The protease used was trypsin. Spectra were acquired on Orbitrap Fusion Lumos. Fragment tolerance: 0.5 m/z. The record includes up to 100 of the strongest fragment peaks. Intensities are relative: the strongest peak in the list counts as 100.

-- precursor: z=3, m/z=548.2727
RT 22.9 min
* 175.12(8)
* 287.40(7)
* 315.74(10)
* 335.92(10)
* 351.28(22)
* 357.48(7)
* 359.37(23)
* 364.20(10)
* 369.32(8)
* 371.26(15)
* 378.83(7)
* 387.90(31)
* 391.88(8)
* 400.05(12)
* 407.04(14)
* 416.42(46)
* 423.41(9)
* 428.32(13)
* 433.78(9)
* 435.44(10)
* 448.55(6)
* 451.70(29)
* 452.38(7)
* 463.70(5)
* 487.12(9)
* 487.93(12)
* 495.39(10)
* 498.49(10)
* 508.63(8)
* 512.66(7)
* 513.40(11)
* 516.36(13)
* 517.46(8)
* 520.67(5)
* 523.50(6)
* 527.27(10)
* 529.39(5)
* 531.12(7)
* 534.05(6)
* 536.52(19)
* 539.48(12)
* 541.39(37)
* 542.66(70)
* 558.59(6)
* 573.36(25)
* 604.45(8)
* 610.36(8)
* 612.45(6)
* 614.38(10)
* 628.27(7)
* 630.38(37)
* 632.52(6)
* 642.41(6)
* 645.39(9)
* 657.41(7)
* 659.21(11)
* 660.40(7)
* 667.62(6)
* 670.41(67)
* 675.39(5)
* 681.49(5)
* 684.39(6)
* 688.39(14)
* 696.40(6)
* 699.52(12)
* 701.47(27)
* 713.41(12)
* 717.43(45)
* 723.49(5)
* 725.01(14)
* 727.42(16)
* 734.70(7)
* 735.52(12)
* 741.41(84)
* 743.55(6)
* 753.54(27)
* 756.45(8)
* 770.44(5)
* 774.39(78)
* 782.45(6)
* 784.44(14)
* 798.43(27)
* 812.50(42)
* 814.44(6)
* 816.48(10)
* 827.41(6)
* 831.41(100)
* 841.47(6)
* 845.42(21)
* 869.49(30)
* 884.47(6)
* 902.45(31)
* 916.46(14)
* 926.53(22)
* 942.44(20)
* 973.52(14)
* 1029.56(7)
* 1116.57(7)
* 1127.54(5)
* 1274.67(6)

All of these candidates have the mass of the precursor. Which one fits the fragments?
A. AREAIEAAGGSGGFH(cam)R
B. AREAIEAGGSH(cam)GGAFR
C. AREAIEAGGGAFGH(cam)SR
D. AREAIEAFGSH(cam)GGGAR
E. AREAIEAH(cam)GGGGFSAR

AREAIEAAGGSGGFH(cam)R, listed as A.

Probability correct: 90%
Fragment annotation: [(175.12, "y1"), (287.40, "y4^2+"), (315.74, "y5^2+"), (335.92, "b6^2+"), (351.28, "y2-H2O"), (359.37, "y6^2+"), (369.32, "y2"), (371.26, "b7^2+"), (387.90, "y7^2+"), (407.04, "b8^2+"), (416.42, "y8^2+"), (428.32, "b4"), (435.44, "b9^2+"), (451.70, "y9^2+"), (463.70, "b10^2+"), (498.49, "b11-H2O^2+"), (513.40, "a5"), (516.36, "y3"), (541.39, "b5"), (542.66, "prec-H2O^3+"), (573.36, "y4"), (612.45, "y5-H2O"), (630.38, "y5"), (642.41, "a6"), (670.41, "b6"), (699.52, "y14-H2O^2+ or y6-H2O"), (713.41, "a7"), (717.43, "y6"), (723.49, "b7-H2O"), (741.41, "b7"), (756.45, "y7-H2O"), (774.39, "y7"), (812.50, "b8"), (814.44, "y8-NH3"), (831.41, "y8"), (869.49, "b9"), (884.47, "y9-H2O"), (902.45, "y9"), (926.53, "b10"), (973.52, "y10"), (1127.54, "b13"), (1274.67, "b14")]